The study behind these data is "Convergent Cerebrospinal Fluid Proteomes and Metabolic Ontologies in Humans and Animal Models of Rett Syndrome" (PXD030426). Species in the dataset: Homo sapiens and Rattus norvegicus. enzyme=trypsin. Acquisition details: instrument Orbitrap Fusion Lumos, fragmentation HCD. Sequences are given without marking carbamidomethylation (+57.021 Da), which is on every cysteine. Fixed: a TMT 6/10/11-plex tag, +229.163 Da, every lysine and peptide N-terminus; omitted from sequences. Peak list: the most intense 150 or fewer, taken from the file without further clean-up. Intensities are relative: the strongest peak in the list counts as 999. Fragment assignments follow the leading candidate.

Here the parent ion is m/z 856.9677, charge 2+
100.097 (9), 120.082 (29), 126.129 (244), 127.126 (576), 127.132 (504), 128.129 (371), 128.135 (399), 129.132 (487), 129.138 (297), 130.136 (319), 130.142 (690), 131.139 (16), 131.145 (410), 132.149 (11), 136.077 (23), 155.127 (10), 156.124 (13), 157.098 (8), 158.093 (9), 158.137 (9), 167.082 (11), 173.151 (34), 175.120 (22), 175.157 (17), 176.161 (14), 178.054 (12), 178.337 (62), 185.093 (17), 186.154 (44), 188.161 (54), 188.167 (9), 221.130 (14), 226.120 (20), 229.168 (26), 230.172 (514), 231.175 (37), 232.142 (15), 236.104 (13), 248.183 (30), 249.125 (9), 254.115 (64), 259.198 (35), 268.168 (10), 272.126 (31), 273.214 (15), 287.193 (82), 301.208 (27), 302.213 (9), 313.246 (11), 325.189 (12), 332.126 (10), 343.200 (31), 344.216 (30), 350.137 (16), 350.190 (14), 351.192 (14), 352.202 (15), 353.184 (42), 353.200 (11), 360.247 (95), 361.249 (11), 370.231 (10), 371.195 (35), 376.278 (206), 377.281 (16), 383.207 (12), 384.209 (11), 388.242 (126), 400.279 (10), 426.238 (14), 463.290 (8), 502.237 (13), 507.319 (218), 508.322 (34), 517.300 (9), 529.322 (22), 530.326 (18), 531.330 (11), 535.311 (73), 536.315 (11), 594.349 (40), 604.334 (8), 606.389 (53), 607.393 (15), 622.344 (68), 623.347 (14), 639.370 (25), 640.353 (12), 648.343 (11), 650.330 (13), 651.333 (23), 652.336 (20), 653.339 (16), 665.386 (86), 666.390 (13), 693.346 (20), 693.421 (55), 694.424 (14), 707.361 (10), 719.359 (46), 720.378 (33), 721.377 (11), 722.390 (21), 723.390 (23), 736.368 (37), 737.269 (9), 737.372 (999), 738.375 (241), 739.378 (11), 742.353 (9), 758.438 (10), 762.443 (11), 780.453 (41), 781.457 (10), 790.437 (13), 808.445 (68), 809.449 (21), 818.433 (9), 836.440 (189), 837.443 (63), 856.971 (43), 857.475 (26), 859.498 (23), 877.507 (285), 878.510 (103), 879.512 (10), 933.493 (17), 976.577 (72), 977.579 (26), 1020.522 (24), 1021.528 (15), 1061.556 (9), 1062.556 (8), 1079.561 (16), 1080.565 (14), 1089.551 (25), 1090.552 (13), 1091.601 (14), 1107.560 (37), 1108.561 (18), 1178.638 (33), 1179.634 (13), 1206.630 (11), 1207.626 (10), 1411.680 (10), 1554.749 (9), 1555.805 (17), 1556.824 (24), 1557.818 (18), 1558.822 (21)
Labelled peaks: y1 +K (376.278) | y2 +M (507.319) | y3 +V (606.389) | y4 +S (693.421) | y5 +S (780.453) | y6 +P (877.507) | y7 +V (976.577) | y8 +D (1091.601) | y9 +S (1178.638) | b1 +G (287.193) | b2 +T (388.242) | b3 +F (535.311) | b4 +S (622.344) | b5 +D (737.372) | b6 +V (836.440) | b7 +P (933.493) | b8 +S (1020.522) | b9 +S (1107.560) | b10 +V (1206.630) | y5-H2O (762.443) | y6-H2O (859.498) | b2-H2O (370.231) | b3-H2O (517.300) | b4-H2O (604.334) | b5-H2O (719.359) | b6-H2O (818.433) | b9-H2O (1089.551) | a1 (259.198) | a2 (360.247) | a4 (594.349) | a6 (808.445) | a9 (1079.561) | precursor 2+ (856.971) | int(PS-CO) (157.098) | int(PS-H2O) (167.082) | int(PS) (185.093) | int(TF-CO) (221.130) | int(TF) (249.125) | int(PSS-H2O) (254.115) | int(PSS) (272.126) | int(FSD-H2O) (332.126) | int(FSD) (350.137) | int(VPSS) (371.195) | int(PSSVM) (502.237) | immonium F (120.082) | whole tag (230.172) | reporter ion (126.129) | reporter ion (127.126) | reporter ion (127.132) | reporter ion (128.129) | reporter ion (128.135) | reporter ion (129.132) | reporter ion (129.138) | reporter ion (130.136) | reporter ion (130.142) | reporter ion (131.139) | reporter ion (131.145) | reporter ion M+1 (132.149) | whole tag M+1 (231.175) | a2 M+1 (361.249) | y1 M+1 (377.281) | y2 M+1 (508.322) | b3 M+1 (536.315) | y3 M+1 (607.393) | b4 M+1 (623.347) | y4 M+1 (694.424) | b5 M+1 (738.375) | b5 M+2 (739.378) | y5 M+1 (781.457) | a6 M+1 (809.449) | b6 M+1 (837.443) | precursor 2+ M+1 (857.475) | y6 M+1 (878.510) | y6 M+2 (879.512) | y7 M+1 (977.579) | b8 M+1 (1021.528) | a9 M+1 (1080.565) | b9-H2O M+1 (1090.552) | b9 M+1 (1108.561) | y9 M+1 (1179.634) | b10 M+1 (1207.626)
Interpretation: GTFSDVPSSVMK
Conf.: almost certain, 99%
Close rivals: none close
Modifications: only the fixed ones
Elemental formula: C70[13C]8H127N15[15N]2O23S
Calculated mass: 1711.9221 Da
Error: -0.7 ppm
Backbone bonds with an ion: 11 of 11
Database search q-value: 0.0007